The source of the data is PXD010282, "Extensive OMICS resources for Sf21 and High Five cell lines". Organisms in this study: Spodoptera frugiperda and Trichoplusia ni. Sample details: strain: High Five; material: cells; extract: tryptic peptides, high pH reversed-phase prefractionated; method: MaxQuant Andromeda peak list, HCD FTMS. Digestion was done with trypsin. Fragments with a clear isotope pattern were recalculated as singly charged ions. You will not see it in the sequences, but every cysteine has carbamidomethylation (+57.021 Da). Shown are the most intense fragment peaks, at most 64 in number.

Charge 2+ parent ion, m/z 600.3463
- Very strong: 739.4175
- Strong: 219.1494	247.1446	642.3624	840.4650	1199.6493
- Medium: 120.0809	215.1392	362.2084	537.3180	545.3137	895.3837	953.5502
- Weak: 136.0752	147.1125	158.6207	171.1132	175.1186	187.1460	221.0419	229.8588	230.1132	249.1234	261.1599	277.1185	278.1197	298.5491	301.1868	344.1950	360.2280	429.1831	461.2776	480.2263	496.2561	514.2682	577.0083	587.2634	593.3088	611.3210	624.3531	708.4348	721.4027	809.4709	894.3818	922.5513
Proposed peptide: VFITPPPGMIK [very high]
Mass error: -0.3 ppm | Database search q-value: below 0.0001 | Species: Trichoplusia ni | Order not fixed by the main ion series: V1-F2, P7-I10
Explained peaks: 120.0809 [Imm-F]; 147.1125 [y1+]; 187.1460 [internal IT-CO]; 215.1392 [internal IT]; 219.1494 [a2+]; 247.1446 [b2+]; 261.1599 [internal FI]; 344.1950 [internal FIT-H2O]; 360.2280 [b3+]; 362.2084 [internal FIT]; 461.2776 [b4+]; 480.2263 [internal PPPGM]; 496.2561 [internal PPGMI]; 545.3137 [y5+]; 593.3088 [internal PPPGMI]; 642.3624 [y6+]; 739.4175 [y7+]; 840.4650 [y8+]; 953.5502 [y9+]